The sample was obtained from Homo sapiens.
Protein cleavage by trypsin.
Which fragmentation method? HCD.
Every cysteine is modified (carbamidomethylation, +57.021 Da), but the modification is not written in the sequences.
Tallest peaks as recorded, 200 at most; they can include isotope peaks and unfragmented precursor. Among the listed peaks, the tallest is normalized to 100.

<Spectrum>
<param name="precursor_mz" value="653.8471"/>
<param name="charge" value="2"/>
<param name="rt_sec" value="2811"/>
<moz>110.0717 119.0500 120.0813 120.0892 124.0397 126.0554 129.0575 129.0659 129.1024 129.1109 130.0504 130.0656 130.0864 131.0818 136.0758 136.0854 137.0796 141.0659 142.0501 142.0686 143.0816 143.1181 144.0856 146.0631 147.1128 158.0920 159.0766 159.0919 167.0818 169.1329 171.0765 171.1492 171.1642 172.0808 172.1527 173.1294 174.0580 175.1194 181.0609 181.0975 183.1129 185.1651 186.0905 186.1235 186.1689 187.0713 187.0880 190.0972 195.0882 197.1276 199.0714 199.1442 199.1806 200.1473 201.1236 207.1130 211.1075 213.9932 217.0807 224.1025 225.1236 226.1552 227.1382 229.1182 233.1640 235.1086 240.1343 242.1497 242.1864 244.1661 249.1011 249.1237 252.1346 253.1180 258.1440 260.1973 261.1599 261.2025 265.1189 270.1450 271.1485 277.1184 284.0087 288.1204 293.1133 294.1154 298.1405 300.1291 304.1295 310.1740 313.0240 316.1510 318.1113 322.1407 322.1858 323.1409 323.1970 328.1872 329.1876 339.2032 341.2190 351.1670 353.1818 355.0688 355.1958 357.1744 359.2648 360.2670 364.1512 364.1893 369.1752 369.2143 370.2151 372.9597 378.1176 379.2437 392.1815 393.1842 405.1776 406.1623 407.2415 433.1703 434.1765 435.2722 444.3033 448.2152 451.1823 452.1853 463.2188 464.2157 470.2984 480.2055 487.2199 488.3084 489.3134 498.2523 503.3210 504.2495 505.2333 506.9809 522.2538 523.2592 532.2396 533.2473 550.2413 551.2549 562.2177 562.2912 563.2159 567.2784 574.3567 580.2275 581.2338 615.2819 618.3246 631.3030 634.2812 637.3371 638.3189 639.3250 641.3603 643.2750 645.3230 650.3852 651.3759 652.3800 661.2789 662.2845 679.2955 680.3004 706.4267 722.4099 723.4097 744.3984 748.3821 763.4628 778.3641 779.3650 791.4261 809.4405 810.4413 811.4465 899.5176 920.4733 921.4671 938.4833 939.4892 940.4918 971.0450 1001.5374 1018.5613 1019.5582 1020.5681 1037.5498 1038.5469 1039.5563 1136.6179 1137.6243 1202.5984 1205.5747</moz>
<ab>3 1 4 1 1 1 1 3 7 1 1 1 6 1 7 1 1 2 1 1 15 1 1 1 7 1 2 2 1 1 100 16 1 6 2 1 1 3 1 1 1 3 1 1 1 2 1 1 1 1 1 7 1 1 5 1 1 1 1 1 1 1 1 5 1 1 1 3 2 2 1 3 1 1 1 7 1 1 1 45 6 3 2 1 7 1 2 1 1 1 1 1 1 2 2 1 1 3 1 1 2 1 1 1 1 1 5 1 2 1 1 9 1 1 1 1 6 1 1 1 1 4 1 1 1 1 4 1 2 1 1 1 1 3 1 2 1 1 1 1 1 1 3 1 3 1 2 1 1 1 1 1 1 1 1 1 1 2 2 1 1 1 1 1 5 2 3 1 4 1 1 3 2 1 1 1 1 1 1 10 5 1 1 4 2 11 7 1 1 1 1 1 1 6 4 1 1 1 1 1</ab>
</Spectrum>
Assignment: [+42.0106]-QVVESAYEVIK, probability 0.99
Theoretical neutral mass: 1305.6816 Da
Mass error: -1.5 ppm
Matched intensity: 77%
Cleavages seen: 10 of 10
Source protein: L-lactate dehydrogenase A chain (LDHA, P00338)
Residues whose order the peaks leave open: none
Peaks accounted for:
| m/z | ion |
|---|---|
| 171.0765 | b1 |
| 270.1450 | b2 |
| 171.1492 | int VV-28 |
| 143.0816 | a1 |
| 938.4833 | y8 |
| 809.4405 | y7 |
| 369.2143 | b3 |
| 293.1133 | int YE |
| 199.1442 | int VV |
| 147.1128 | y1 |
| 129.1024 | y1-18 |
| 260.1973 | y2 |
| 136.0758 | imm. Y |
| 939.4892 | y8+i |
| 172.0808 | b1+i |
| 130.0864 | y1-17 |
| 1037.5498 | y9 |
| 392.1815 | int YEV |
| 271.1485 | b2+i |
| 359.2648 | y3 |
| 810.4413 | y7+i |
| 201.1236 | int VE-28 |
| 651.3759 | y5 |
| 229.1182 | int VE |
| 1038.5469 | y9+i |
| 920.4733 | y8-18 |
| 451.1823 | int ESAY |
| 722.4099 | y6 |
| 328.1872 | int VVE |
| 488.3084 | y4 |
| 242.1497 | a2 |
| 159.0766 | int SA |
| 364.1512 | int AYE |
| 141.0659 | int SA-18 |
| 652.3800 | y5+i |
| 463.2188 | int AYEV |
| 723.4097 | y6+i |
| 498.2523 | b4 |
| 341.2190 | a3 |
| 298.1405 | int VES-18 |
| 638.3189 | b6-18 |
| 172.1527 | int VV-28+i |
| 242.1864 | y2-18 |
| 322.1407 | int SAY |
| 1137.6243 | y10+i |
| 470.2984 | y4-18 |
| 1136.6179 | y10 |
| 207.1130 | int AY-28 |
| 235.1086 | int AY |
| 370.2151 | b3+i |
| 940.4918 | y8+2i |
| 489.3134 | y4+i |
| 288.1204 | int ESA |
| 199.0714 | int ES-18 |
| 1039.5563 | y9+2i |
| 304.1295 | int SAY-18 |
| 131.0818 | int SA-28 |
| 252.1346 | b2-18 |
| 452.1853 | int ESAY+i |
| 144.0856 | a1+i |
| 316.1510 | int VES |
| 811.4465 | y7+2i |
| 294.1154 | int YE+i |
| 360.2670 | y3+i |
| 265.1189 | int YE-28 |
| 393.1842 | int YEV+i |
| 567.2784 | b5-18 |
| 323.1409 | int SAY+i |
| 253.1180 | b2-17 |
| 791.4261 | y7-18 |
| 329.1876 | int VVE+i |
| 310.1740 | int VVE-18 |
| 639.3250 | b6-18+i |
| 261.2025 | y2+i |
| 217.0807 | int ES |
| 200.1473 | int VV+i |
| 142.0686 | int SA-18+i |
| 211.1075 | int VE-18 |
| 137.0796 | imm. Y+i |